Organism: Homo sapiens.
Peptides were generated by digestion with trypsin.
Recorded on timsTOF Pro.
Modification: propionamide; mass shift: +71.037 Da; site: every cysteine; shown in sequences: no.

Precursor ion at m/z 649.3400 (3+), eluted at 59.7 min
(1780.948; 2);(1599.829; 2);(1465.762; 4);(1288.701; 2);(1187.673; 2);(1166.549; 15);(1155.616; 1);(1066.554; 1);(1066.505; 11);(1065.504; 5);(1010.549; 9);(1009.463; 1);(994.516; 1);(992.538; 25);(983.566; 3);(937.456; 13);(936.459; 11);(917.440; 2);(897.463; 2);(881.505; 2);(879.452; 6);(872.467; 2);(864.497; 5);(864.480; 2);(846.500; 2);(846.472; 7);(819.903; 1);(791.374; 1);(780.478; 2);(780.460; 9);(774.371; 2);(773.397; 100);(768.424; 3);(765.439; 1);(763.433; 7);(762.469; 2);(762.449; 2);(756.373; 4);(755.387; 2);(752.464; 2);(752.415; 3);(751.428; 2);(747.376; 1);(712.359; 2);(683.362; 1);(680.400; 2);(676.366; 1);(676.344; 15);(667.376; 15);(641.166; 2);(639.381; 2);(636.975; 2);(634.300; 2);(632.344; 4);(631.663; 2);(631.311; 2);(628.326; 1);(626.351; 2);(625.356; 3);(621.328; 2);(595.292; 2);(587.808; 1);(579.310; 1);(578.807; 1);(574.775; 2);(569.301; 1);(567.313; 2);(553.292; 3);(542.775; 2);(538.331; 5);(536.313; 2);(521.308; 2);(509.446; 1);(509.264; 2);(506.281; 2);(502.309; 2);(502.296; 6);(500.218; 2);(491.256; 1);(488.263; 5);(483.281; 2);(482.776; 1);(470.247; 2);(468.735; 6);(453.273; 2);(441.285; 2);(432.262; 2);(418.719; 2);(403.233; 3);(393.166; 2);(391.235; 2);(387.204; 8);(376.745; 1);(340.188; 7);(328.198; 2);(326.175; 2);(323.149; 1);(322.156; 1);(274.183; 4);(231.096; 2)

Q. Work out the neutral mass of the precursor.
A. From (m/z − 1.00728) × 3 we get 1944.998 Da.

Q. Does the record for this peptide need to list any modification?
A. No.

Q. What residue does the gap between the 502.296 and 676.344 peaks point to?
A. The distance between the peaks is 174.048, which fits the residue mass of cysteine (C) with propionamide, 174.046.

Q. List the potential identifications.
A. QKAPLEITEYPCVEVR - 0.99

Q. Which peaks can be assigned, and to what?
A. 773.397: y(6), 992.538: b(9)-H2O, 676.344: y(5), 1166.549: y(9), 667.376: b(6), 936.459: y(7), 780.460: b(7), 1010.549: b(9), 387.204: y(6)++, 340.188: int PLE, 763.433: b(7)-NH3, 468.735: y(7)++, 502.296: y(4), 1065.504: y(8), 538.331: b(5), 756.373: y(6)-NH3, 274.183: y(2), 403.233: y(3), 521.308: b(5)-NH3, 881.505: b(8), 453.273: int PLEI, 762.449: b(7)-H2O, 231.096: int TE, 639.381: a(6), 755.387: y(6)-H2O, 500.218: int PCVE, 574.775: y(9)-H2O++, 864.480: b(8)-NH3, 328.198: b(3), 631.311: y(10)-H2O++, 752.464: a(7), 683.362: int PLEITE, 1155.616: b(10)-H2O